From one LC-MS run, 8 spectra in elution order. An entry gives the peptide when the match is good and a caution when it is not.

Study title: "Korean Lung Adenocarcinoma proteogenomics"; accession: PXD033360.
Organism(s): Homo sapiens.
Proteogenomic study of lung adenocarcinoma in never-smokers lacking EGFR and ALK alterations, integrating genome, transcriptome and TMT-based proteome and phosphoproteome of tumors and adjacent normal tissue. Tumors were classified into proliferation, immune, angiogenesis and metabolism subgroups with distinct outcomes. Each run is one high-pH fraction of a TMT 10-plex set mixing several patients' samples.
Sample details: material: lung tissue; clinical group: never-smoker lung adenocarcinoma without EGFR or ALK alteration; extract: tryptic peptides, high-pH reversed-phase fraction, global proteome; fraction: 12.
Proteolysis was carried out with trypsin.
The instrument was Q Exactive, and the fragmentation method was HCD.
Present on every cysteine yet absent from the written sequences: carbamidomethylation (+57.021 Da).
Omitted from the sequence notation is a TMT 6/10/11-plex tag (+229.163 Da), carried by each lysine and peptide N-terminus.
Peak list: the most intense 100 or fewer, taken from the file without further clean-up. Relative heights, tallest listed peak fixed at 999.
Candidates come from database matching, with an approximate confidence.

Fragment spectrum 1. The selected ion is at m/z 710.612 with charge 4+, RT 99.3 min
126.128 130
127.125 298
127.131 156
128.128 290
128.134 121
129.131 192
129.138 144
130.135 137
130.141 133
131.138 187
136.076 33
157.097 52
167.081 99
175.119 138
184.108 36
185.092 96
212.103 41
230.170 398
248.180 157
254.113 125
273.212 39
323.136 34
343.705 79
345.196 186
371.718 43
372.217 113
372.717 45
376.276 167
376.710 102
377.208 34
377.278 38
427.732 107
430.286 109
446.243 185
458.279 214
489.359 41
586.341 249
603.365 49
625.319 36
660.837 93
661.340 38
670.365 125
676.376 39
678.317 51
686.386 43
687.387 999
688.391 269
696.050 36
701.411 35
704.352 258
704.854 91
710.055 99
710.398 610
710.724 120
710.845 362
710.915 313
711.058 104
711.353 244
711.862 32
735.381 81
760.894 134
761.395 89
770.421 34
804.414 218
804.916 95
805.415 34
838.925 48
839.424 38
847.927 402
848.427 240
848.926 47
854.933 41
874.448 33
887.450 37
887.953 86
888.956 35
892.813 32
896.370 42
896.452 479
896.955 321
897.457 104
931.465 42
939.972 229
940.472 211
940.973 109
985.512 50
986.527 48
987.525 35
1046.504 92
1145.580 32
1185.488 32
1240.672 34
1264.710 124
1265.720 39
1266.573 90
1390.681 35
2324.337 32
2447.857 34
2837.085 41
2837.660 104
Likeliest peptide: DIQMTQTPSSLSASLGDRVSISCR isolated at M+1
Match probability: 0.85
Matched peaks: 126.128 is tag reporter | 127.125 is tag reporter | 127.131 is tag reporter | 128.128 is tag reporter | 128.134 is tag reporter | 129.131 is tag reporter | 129.138 is tag reporter | 130.135 is tag reporter | 130.141 is tag reporter | 131.138 is tag reporter | 175.119 is y(1) | 230.170 is cleaved tag | 345.196 is b(1) | 430.286 is a(2) | 458.279 is b(2) | 586.341 is b(3) | 625.319 is y(11)++ | 660.837 is y(12)++ | 661.340 is y(12)++ 13C | 704.352 is y(13)++ | 704.854 is y(13)++ 13C | 760.894 is y(14)++ | 761.395 is y(14)++ 13C | 804.414 is y(15)++ | 804.916 is y(15)++ 13C | 805.415 is y(15)++ 13C2 | 838.925 is y(16)-H2O++ | 839.424 is y(16)-H2O++ 13C | 847.927 is y(16)++ | 848.427 is y(16)++ 13C | 848.926 is y(16)++ 13C2 | 887.450 is y(17)-H2O++ | 887.953 is y(17)-H2O++ 13C | 896.452 is y(17)++ | 896.955 is y(17)++ 13C | 897.457 is y(17)++ 13C2 | 1145.580 is y(10)-NH3 | 1390.681 is y(13)-NH3

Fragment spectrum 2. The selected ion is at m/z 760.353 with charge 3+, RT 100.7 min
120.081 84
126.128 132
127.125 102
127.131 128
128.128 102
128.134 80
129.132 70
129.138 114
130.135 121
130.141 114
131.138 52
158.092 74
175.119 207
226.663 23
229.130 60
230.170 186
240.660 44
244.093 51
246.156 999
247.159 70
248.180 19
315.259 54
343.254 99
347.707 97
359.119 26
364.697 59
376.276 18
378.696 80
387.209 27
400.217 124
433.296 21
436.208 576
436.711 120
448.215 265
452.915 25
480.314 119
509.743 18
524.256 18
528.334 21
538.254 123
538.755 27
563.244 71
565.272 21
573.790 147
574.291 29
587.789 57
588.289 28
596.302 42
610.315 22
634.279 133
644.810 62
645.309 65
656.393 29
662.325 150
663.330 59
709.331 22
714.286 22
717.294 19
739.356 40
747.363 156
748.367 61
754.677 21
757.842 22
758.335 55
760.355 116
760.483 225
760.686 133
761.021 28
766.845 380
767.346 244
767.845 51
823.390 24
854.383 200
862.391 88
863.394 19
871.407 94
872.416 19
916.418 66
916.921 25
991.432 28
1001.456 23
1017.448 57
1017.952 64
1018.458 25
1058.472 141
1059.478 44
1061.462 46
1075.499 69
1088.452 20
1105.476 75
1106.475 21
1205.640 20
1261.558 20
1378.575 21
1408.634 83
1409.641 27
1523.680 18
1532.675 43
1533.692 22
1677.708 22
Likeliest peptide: GD[Dehydrated]RSEDFGVNEDLADSDAR
Match probability: 0.75
Lower-ranked matches: GDRS[Dehydrated]EDFGVNEDLADSDAR [0.10]
Matched peaks under the best match: 120.081 is imm F | 126.128 is tag reporter | 127.125 is tag reporter | 127.131 is tag reporter | 128.128 is tag reporter | 128.134 is tag reporter | 129.132 is tag reporter | 129.138 is tag reporter | 130.135 is tag reporter | 130.141 is tag reporter | 131.138 is tag reporter | 158.092 is y(1)-NH3 | 175.119 is y(1) | 229.130 is y(2)-NH3 | 230.170 is cleaved tag | 244.093 is internal NE | 246.156 is y(2) | 247.159 is y(2) 13C | 359.119 is internal NED | 378.696 is b(5)++ | 436.208 is b(6)++ | 436.711 is b(6)++ 13C | 448.215 is y(4) | 509.743 is b(7)++ | 538.254 is b(8)++ | 538.755 is b(8)++ 13C | 563.244 is y(5) | 587.789 is b(9)++ | 588.289 is b(9)++ 13C | 610.315 is b(4)-NH3 | 634.279 is y(6) | 644.810 is b(10)++ | 645.309 is b(10)++ 13C | 709.331 is b(11)++ | 739.356 is b(5)-NH3 | 747.363 is y(7) | 748.367 is y(7) 13C | 754.677 is prec-NH3+++ | 757.842 is b(12)-H2O++ | 758.335 is b(12)-NH3++ | 760.355 is prec+++ | 760.686 is prec+++ 13C | 761.021 is prec+++ 13C2 | 766.845 is b(12)++ | 767.346 is b(12)++ 13C | 767.845 is b(12)++ 13C2 | 823.390 is b(13)++ | 854.383 is b(6)-NH3 | 862.391 is y(8) | 863.394 is y(8) 13C | 871.407 is b(6) | 872.416 is b(6) 13C | 916.418 is b(15)++ | 916.921 is b(15)++ 13C | 991.432 is y(9) | 1001.456 is b(7)-NH3 | 1017.448 is b(17)++ | 1017.952 is b(17)++ 13C | 1018.458 is b(17)++ 13C2 | 1058.472 is b(8)-NH3 | 1059.478 is b(8)-NH3 13C | 1075.499 is b(8) | 1088.452 is y(10)-NH3 | 1105.476 is y(10) | 1106.475 is y(10) 13C | 1261.558 is y(12) | 1408.634 is y(13) | 1409.641 is y(13) 13C | 1532.675 is b(12)

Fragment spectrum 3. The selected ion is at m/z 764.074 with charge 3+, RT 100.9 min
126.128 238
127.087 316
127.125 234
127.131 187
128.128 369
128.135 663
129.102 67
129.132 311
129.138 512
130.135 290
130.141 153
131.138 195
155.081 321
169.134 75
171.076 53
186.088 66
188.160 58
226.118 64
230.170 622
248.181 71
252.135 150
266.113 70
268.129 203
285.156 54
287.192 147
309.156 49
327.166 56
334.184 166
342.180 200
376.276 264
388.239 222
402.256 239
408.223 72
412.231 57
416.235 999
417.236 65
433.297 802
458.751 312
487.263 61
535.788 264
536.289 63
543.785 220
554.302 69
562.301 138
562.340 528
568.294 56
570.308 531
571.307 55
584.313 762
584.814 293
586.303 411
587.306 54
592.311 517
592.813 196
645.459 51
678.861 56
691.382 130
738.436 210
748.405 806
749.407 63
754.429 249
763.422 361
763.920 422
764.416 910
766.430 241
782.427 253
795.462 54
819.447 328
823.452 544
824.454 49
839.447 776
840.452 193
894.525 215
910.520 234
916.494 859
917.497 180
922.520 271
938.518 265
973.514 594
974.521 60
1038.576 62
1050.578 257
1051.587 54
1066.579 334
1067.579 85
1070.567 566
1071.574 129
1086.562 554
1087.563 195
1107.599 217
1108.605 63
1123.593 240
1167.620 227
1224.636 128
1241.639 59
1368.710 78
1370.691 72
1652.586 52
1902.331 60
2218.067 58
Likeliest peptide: GEP[Oxidation]GPVGVQGPPGPAGEEGK
Match probability: 0.75
Matched peaks: 126.128 is tag reporter | 127.087 is internal GP-CO | 127.125 is tag reporter | 127.131 is tag reporter | 128.128 is tag reporter | 128.135 is tag reporter | 129.132 is tag reporter | 129.138 is tag reporter | 130.135 is tag reporter | 130.141 is tag reporter | 131.138 is tag reporter | 155.081 is internal GP | 171.076 is internal P[Oxidation]G | 186.088 is internal QG | 226.118 is internal GPA | 230.170 is cleaved tag | 252.135 is internal GPP | 268.129 is internal P[Oxidation]GP | 285.156 is internal GVQ | 287.192 is b(1) | 309.156 is internal GPPG | 342.180 is internal GVQG | 376.276 is y(1) | 388.239 is a(2) | 416.235 is b(2) | 417.236 is b(2) 13C | 433.297 is y(2) | 458.751 is y(7)++ | 487.263 is y(8)++ | 535.788 is y(9)++ | 536.289 is y(9)++ 13C | 562.340 is y(3) | 568.294 is b(4)-H2O | 584.313 is y(10)++ | 584.814 is y(10)++ 13C | 586.303 is b(4) | 587.306 is b(4) 13C | 691.382 is y(4) | 748.405 is y(5) | 749.407 is y(5) 13C | 754.429 is a(6) | 782.427 is b(6) | 819.447 is y(6) | 839.447 is b(7) | 840.452 is b(7) 13C | 910.520 is a(8) | 916.494 is y(7) | 917.497 is y(7) 13C | 938.518 is b(8) | 973.514 is y(8) | 974.521 is y(8) 13C | 1038.576 is a(9) | 1066.579 is b(9) | 1067.579 is b(9) 13C | 1070.567 is y(9) | 1071.574 is y(9) 13C | 1123.593 is b(10) | 1167.620 is y(10) | 1224.636 is y(11)

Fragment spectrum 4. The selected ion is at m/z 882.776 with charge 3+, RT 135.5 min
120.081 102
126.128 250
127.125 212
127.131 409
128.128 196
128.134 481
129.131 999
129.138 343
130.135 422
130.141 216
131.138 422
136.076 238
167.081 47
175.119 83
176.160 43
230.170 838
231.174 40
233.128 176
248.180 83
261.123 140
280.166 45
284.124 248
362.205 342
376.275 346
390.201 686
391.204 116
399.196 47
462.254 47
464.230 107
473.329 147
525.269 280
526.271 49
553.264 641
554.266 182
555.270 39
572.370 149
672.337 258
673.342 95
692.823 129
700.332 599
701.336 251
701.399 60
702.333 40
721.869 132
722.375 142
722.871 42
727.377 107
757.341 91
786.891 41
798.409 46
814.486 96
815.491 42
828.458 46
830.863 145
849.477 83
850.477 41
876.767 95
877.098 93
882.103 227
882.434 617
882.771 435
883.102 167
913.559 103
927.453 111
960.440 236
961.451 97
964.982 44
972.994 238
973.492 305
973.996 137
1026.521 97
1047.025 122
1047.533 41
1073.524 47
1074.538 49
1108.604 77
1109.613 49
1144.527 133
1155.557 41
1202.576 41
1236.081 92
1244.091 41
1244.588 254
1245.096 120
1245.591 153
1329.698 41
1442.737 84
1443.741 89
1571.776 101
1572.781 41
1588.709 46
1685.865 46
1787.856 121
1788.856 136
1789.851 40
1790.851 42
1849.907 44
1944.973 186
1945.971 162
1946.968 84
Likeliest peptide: CYFPYLENGYNQNYGRK isolated at M+2
Match probability: 0.99
Matched peaks: 120.081 is imm F | 126.128 is tag reporter | 127.125 is tag reporter | 127.131 is tag reporter | 128.128 is tag reporter | 128.134 is tag reporter | 129.131 is tag reporter | 129.138 is tag reporter | 130.135 is tag reporter | 130.141 is tag reporter | 131.138 is tag reporter | 136.076 is imm Y | 230.170 is cleaved tag | 231.174 is cleaved tag 13C | 233.128 is internal PY-CO | 261.123 is internal PY | 362.205 is a(1) | 376.275 is y(1) | 390.201 is b(1) | 391.204 is b(1) 13C | 525.269 is a(2) | 526.271 is a(2) 13C | 553.264 is b(2) | 554.266 is b(2) 13C | 555.270 is b(2) 13C2 | 572.370 is y(3)-NH3 | 672.337 is a(3) | 673.342 is a(3) 13C | 700.332 is b(3) | 701.336 is b(3) 13C | 702.333 is b(3) 13C2 | 721.869 is y(10)++ | 722.375 is y(10)++ 13C | 722.871 is y(10)++ 13C2 | 849.477 is y(5)-NH3 | 850.477 is y(5)-NH3 13C | 882.103 is prec+++ | 882.434 is prec+++ 13C | 882.771 is prec+++ 13C2 | 883.102 is prec+++ 13C3 | 960.440 is b(5) | 961.451 is b(5) 13C | 972.994 is y(14)++ | 973.492 is y(14)++ 13C | 973.996 is y(14)++ 13C2 | 1073.524 is b(6) | 1108.604 is y(7) | 1109.613 is y(7) 13C | 1202.576 is b(7) | 1442.737 is y(10) | 1443.741 is y(10) 13C | 1571.776 is y(11) | 1572.781 is y(11) 13C | 1944.973 is y(14) | 1945.971 is y(14) 13C | 1946.968 is y(14) 13C2

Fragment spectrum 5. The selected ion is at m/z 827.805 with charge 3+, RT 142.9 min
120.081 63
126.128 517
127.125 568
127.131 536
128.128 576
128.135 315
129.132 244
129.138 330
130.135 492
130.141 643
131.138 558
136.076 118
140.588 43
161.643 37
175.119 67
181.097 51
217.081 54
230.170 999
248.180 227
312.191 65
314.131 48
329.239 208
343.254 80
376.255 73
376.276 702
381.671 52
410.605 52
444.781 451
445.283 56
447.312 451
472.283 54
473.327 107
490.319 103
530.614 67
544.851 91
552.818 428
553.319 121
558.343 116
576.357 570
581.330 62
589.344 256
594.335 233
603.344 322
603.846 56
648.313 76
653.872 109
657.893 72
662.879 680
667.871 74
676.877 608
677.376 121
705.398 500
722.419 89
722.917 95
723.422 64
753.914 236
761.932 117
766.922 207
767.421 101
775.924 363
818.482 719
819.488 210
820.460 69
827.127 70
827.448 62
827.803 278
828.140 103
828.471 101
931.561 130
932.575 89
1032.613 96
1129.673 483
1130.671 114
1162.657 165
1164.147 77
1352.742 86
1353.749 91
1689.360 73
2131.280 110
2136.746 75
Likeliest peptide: VSKN[Deamidated]SETFPTILEEAK
Match probability: 0.98
Matched peaks: 120.081 is imm F | 126.128 is tag reporter | 127.125 is tag reporter | 127.131 is tag reporter | 128.128 is tag reporter | 128.135 is tag reporter | 129.132 is tag reporter | 129.138 is tag reporter | 130.135 is tag reporter | 130.141 is tag reporter | 131.138 is tag reporter | 217.081 is internal SE | 230.170 is cleaved tag | 312.191 is internal PTI | 329.239 is b(1) | 376.276 is y(1) | 444.781 is b(4)++ | 445.283 is b(4)++ 13C | 447.312 is y(2) | 552.818 is b(6)++ | 553.319 is b(6)++ 13C | 558.343 is y(3)-H2O | 576.357 is y(3) | 594.335 is b(7)-H2O++ | 603.344 is b(7)++ | 603.846 is b(7)++ 13C | 667.871 is b(8)-H2O++ | 676.877 is b(8)++ | 677.376 is b(8)++ 13C | 705.398 is y(4) | 753.914 is y(11)++ | 766.922 is b(10)-H2O++ | 767.421 is b(10)-H2O++ 13C | 775.924 is b(10)++ | 818.482 is y(5) | 819.488 is y(5) 13C | 827.803 is prec+++ | 828.140 is prec+++ 13C | 828.471 is prec+++ 13C2 | 931.561 is y(6) | 1032.613 is y(7) | 1129.673 is y(8) | 1130.671 is y(8) 13C | 1352.742 is b(8) | 1353.749 is b(8) 13C

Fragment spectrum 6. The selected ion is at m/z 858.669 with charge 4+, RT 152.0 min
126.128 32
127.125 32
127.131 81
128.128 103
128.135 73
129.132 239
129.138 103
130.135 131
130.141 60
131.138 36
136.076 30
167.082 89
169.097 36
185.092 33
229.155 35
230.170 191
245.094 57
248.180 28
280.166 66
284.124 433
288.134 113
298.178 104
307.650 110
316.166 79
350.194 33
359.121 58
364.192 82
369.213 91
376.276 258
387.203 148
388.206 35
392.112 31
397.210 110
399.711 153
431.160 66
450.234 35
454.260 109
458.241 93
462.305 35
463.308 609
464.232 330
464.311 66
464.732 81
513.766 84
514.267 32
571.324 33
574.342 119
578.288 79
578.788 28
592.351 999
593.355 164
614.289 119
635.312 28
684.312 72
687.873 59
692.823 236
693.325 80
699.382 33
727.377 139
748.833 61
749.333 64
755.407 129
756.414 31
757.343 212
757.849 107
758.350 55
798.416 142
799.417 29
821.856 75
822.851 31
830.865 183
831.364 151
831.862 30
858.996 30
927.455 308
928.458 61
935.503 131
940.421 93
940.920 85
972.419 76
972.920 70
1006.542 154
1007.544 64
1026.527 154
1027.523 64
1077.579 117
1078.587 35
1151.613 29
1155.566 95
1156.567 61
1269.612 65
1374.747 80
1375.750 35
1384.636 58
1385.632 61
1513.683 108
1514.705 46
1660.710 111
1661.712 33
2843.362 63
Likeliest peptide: none found

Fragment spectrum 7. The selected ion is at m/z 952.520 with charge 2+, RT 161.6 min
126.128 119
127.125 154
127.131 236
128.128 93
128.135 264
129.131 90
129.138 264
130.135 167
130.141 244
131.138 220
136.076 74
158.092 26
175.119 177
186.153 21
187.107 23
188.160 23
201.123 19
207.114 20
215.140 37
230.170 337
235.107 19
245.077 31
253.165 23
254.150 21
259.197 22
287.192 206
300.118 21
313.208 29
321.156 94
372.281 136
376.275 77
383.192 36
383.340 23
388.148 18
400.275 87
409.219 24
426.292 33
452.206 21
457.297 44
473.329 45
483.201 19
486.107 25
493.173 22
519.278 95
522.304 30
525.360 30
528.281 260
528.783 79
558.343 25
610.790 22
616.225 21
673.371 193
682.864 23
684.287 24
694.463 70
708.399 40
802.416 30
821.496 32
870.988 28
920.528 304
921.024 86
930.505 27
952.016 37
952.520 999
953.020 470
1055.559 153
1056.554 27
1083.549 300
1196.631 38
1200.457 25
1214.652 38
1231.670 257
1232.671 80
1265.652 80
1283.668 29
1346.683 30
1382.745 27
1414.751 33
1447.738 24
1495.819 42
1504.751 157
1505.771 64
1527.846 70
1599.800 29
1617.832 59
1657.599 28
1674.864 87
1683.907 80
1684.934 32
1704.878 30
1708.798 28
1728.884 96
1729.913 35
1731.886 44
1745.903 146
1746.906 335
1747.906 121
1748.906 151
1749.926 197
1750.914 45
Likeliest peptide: GLGTDED[Dehydrated]AIISVLAYR
Match probability: 0.85
Matched peaks: 126.128 is tag reporter | 127.125 is tag reporter | 127.131 is tag reporter | 128.128 is tag reporter | 128.135 is tag reporter | 129.131 is tag reporter | 129.138 is tag reporter | 130.135 is tag reporter | 130.141 is tag reporter | 131.138 is tag reporter | 136.076 is imm Y | 158.092 is y(1)-NH3 | 175.119 is y(1) | 230.170 is cleaved tag | 259.197 is a(1) | 287.192 is b(1) | 321.156 is y(2)-NH3 | 372.281 is a(2) | 400.275 is b(2) | 409.219 is y(3) | 457.297 is b(3) | 522.304 is y(4) | 558.343 is b(4) | 673.371 is b(5) | 708.399 is y(6) | 802.416 is b(6) | 821.496 is y(7) | 952.520 is prec++ | 953.020 is prec++ 13C | 1055.559 is a(9) | 1056.554 is a(9) 13C | 1083.549 is b(9) | 1196.631 is b(10) | 1214.652 is y(11)-NH3 | 1231.670 is y(11) | 1232.671 is y(11) 13C | 1265.652 is b(11)-H2O | 1283.668 is b(11) | 1346.683 is y(12) | 1382.745 is b(12) | 1447.738 is y(13) | 1495.819 is b(13) | 1504.751 is y(14) | 1617.832 is y(15) | 1729.913 is b(15)

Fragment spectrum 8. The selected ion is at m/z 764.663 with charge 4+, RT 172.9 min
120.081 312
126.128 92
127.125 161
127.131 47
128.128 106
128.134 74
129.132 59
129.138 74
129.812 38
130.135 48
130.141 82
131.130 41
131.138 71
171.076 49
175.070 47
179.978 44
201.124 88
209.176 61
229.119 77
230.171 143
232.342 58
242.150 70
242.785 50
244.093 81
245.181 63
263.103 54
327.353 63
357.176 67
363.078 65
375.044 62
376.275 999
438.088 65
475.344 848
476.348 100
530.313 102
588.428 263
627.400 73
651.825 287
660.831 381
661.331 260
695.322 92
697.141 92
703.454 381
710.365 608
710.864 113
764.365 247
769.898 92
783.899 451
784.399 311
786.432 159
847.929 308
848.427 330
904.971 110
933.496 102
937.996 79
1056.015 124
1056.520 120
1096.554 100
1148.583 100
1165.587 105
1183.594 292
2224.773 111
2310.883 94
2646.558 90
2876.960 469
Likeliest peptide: NSVQQFYSHVFQISTDLQDLVK isolated at M+1
Match probability: 0.98
Matched peaks: 120.081 is imm F | 126.128 is tag reporter | 127.125 is tag reporter | 127.131 is tag reporter | 128.128 is tag reporter | 128.134 is tag reporter | 129.132 is tag reporter | 129.138 is tag reporter | 130.135 is tag reporter | 130.141 is tag reporter | 131.138 is tag reporter | 201.124 is internal IS | 229.119 is internal DL | 230.171 is cleaved tag | 242.150 is internal QI | 244.093 is internal QD | 357.176 is internal DLQ | 376.275 is y(1) | 475.344 is y(2) | 476.348 is y(2) 13C | 530.313 is b(3) | 588.428 is y(3) | 651.825 is b(9)-H2O++ | 660.831 is b(9)++ | 661.331 is b(9)++ 13C | 703.454 is y(4) | 710.365 is b(10)++ | 710.864 is b(10)++ 13C | 783.899 is b(11)++ | 784.399 is b(11)++ 13C | 786.432 is b(5) | 847.929 is b(12)++ | 848.427 is b(12)++ 13C | 933.496 is b(6) | 1056.015 is b(16)++ | 1056.520 is b(16)++ 13C | 1096.554 is b(7) | 1165.587 is b(8)-H2O | 1183.594 is b(8)